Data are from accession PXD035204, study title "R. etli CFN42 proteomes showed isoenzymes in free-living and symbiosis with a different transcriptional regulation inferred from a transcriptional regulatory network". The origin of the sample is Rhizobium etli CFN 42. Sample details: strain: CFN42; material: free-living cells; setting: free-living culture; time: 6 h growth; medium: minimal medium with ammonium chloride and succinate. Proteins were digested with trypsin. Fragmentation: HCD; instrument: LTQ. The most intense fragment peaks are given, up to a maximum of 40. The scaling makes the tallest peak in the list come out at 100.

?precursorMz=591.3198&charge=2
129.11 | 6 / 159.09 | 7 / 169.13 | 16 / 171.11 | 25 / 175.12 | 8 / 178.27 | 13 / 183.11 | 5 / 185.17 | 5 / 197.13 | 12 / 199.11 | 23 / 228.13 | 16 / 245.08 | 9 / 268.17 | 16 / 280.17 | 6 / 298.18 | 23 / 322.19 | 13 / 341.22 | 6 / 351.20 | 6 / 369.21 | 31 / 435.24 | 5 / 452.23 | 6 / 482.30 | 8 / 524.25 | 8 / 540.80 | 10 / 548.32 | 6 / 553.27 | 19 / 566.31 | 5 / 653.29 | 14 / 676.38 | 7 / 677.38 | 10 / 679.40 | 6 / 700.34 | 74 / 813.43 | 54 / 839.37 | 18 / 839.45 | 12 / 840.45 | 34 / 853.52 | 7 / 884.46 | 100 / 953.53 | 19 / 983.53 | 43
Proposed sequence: TPVAIFTYNR (high)
Modified residues: none | Elemental formula: C55H84N14O15 | Calculated monoisotopic mass: 1180.6241 Da | Matched intensity: 68% | Backbone bonds with an ion: 8 of 9 | Organism: Rhizobium etli | Order not fixed by the main ion series: Y8-N9
Annotated peaks: 884.46: y7+, 700.34: y5+, 813.43: y6+, 983.53: y8+, 369.21: b4+, 171.11: a2+, 298.18: b3+, 199.11: b2+, 553.27: y4+, 268.17: int. PVA, 169.13: int. PV-CO, 197.13: int. PV, 540.80: y9++, 482.30: b5+, 175.12: y1+, 280.17: b3-H2O+, 452.23: y3+, 351.20: b4-H2O+
Probable co-eluting peptide: GAVIYQIYPR/2 at m/z 590.33, with 228.13: b3+, 341.22: b4+, 435.24: y3+, 548.32: y4+, 676.38: y5+, 839.45: y6+